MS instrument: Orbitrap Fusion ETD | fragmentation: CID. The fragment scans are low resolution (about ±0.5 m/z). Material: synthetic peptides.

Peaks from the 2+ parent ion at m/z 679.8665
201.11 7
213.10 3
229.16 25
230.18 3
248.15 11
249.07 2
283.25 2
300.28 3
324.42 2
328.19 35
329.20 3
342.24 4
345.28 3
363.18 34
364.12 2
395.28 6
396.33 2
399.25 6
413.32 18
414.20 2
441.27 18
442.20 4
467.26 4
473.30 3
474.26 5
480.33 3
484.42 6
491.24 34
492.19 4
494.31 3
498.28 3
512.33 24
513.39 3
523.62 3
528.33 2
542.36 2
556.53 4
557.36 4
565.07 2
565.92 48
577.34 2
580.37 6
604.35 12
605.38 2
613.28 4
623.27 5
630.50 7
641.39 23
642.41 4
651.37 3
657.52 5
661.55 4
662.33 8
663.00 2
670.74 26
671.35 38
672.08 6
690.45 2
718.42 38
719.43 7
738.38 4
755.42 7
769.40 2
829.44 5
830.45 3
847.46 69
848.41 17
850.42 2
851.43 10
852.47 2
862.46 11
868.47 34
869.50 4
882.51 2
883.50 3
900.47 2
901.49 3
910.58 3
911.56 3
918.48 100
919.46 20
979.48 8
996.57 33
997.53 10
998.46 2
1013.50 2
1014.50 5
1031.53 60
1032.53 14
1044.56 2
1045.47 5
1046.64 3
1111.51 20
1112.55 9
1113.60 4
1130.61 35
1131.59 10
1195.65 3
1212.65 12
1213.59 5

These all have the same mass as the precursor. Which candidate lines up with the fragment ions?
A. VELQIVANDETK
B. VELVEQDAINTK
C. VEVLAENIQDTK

The answer is C. Ion types: b and y; matched: 9 for A, 13 for B and 21 for C.

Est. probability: 99%
Ion assignments: 201.11 = a_2 | 229.16 = b_2 | 248.15 = y_2 | 300.28 = a_3 | 328.19 = b_3 | 345.28 = y_3-H2O | 363.18 = y_3 | 364.12 = y_3 13C | 413.32 = a_4 | 441.27 = b_4 | 442.20 = b_4 13C | 473.30 = y_4-H2O | 474.26 = y_4-NH3 | 484.42 = a_5 | 491.24 = y_4 | 492.19 = y_4 13C | 494.31 = b_5-H2O | 512.33 = b_5 | 513.39 = b_5 13C | 565.92 = y_10++ | 604.35 = y_5 | 605.38 = y_5 13C | 623.27 = b_6-H2O | 641.39 = b_6 | 642.41 = b_6 13C | 671.35 = parent-H2O++ | 718.42 = y_6 | 719.43 = y_6 13C | 738.38 = b_7-NH3 | 755.42 = b_7 | 829.44 = y_7-H2O | 847.46 = y_7 | 848.41 = y_7 13C | 851.43 = b_8-NH3 | 852.47 = b_8-NH3 13C | 868.47 = b_8 | 869.50 = b_8 13C | 900.47 = y_8-H2O | 901.49 = y_8-NH3 | 918.48 = y_8 | 919.46 = y_8 13C | 979.48 = b_9-NH3 | 996.57 = b_9 | 997.53 = b_9 13C | 1013.50 = y_9-H2O | 1014.50 = y_9-NH3 | 1031.53 = y_9 | 1032.53 = y_9 13C | 1111.51 = b_10 | 1112.55 = b_10 13C | 1130.61 = y_10 | 1131.59 = y_10 13C | 1195.65 = b_11-NH3 | 1212.65 = b_11 | 1213.59 = b_11 13C